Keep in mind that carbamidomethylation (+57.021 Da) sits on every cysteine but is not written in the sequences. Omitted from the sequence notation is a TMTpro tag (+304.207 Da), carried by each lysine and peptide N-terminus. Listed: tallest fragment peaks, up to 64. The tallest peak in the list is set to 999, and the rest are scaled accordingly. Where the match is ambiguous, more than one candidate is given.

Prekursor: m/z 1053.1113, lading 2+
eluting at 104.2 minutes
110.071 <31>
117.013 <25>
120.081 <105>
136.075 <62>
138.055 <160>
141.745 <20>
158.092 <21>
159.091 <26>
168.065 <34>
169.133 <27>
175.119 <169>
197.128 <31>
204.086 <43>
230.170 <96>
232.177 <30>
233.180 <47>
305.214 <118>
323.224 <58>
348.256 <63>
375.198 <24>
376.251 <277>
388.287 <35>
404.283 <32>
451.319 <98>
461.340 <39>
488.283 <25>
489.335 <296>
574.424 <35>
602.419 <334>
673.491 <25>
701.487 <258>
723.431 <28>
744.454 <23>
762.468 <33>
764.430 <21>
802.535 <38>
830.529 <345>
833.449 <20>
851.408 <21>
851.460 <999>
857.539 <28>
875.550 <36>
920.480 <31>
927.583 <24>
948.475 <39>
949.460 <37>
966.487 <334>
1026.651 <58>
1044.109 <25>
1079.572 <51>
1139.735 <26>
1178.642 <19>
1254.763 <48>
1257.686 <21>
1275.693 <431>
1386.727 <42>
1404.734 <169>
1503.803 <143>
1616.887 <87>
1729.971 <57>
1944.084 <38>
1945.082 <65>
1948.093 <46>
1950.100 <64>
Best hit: ALLVEPVIN(+0.98)SYLLAER, probability 0.99
Mods: deamidation on N9 | Molecular formula: C91[13C]7H162N20[15N]2O28 | Mass error: -1.1 ppm | Matched intensity: 79% | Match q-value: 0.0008 | Protein match: Protein-glutamine gamma-glutamyltransferase 2 (TGM2, P21980) | Protein positions: 565-580 | Taxon: Homo sapiens | Neutral mass: 2104.208 Da | Order not shown by the fragments: Y11-L12, A14-E15
Fragment annotation:
  136.075 Imm-Y
  158.092 y1-NH3
  169.133 internal-PV-CO
  175.119 y1
  197.128 internal-PV
  305.214 intact tag
  348.256 a1
  375.198 y3
  376.251 b1
  461.340 a2
  488.283 y4
  489.335 b2
  574.424 a3
  602.419 b3
  673.491 a4
  701.487 b4
  764.430 y6
  802.535 a5
  830.529 b5
  833.449 y7-H2O
  851.460 y7
  927.583 b6
  948.475 y8-H2O
  949.460 y8-NH3
  966.487 y8
  1026.651 b7
  1044.109 p-H2O++
  1079.572 y9
  1139.735 b8
  1178.642 y10
  1254.763 b9
  1257.686 y11-H2O
  1275.693 y11
  1386.727 y12-H2O
  1404.734 y12
  1503.803 y13
  1616.887 y14
  1729.971 y15

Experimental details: Organism of origin: Homo sapiens. Proteolysis was carried out with trypsin. Spectra from Orbitrap Exploris 480, fragmentation method HCD.